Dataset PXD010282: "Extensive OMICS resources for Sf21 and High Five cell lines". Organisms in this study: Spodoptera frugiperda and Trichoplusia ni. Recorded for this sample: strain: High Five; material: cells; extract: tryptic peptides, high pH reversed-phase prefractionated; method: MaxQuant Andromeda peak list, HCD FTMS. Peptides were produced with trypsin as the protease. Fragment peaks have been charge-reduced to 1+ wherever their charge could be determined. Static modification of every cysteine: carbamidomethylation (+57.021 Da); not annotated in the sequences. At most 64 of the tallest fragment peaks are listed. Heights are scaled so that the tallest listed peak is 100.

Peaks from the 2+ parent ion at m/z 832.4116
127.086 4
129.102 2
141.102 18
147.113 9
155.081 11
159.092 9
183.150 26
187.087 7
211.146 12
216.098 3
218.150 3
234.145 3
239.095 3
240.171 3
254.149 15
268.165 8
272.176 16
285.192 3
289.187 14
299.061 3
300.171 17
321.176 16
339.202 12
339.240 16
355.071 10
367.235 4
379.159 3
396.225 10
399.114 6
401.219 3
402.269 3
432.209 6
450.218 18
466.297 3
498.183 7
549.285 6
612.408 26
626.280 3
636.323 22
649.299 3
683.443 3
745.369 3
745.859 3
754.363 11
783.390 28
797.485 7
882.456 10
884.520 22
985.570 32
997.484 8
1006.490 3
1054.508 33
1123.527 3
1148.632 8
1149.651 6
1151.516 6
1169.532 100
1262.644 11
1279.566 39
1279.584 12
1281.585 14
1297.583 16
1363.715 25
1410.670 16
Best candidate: VGPLQN[Deamidated]GDVFSVESSK
ID confidence: 0.99
Alternatives: none found
Mods: deamidation on N6
Formula: C72H114N18O27
Mass error: -0.9 ppm
Share of listed intensity explained: 58%
Cleavages seen: 14 of 15
Annotation:
- internal-GP-CO, 127.086
- a2, 129.102
- y1, 147.113
- internal-GP, 155.081
- internal-PL-CO, 183.150
- internal-PL, 211.146
- y2, 234.145
- b3, 254.149
- internal-GPL, 268.165
- y3, 321.176
- internal-PLQ, 339.202
- a4, 339.240
- b4, 367.235
- internal-GPLQ, 396.225
- y4-H2O, 432.209
- y4, 450.218
- y5, 549.285
- internal-PLQN[Deamidated]GD, 626.280
- y6, 636.323
- y12++, 649.299
- y14-H2O++, 745.369
- y14-NH3++, 745.859
- y14++, 754.363
- y7, 783.390
- y8, 882.456
- y9, 997.484
- y10, 1054.508
- y11-H2O, 1151.516
- y11, 1169.532
- y12-H2O, 1279.584
- y12, 1297.583
- y13, 1410.670